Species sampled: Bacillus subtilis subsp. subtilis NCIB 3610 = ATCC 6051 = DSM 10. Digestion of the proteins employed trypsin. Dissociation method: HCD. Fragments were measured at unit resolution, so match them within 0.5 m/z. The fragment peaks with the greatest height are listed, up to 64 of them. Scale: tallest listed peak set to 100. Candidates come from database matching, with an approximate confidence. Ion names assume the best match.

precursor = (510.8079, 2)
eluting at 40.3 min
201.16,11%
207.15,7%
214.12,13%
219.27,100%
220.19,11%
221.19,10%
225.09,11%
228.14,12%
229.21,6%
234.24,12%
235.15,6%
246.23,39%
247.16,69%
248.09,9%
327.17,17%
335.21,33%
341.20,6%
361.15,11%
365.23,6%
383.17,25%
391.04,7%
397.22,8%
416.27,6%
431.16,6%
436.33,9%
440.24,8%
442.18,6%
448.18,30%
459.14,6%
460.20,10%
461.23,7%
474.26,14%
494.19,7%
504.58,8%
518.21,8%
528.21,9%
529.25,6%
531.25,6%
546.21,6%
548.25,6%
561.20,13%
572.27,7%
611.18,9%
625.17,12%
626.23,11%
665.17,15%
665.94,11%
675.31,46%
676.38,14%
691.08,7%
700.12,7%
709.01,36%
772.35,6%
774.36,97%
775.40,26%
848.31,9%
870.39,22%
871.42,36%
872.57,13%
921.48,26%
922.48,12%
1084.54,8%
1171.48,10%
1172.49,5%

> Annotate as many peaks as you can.
y2 at 234.24; y3 at 335.21; y4 at 448.18; y5 at 561.20; y6 at 675.31; y7 at 774.36; y8 at 921.48; b2 at 247.16; b4 at 460.20; y4-NH3 at 431.16; b4-H2O at 442.18; a2 at 219.27; y6+i at 676.38; y7+i at 775.40; y8+i at 922.48

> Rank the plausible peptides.
VFVNIITSK [99%]

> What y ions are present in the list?
y2, y3, y4, y5, y6, y7 and y8.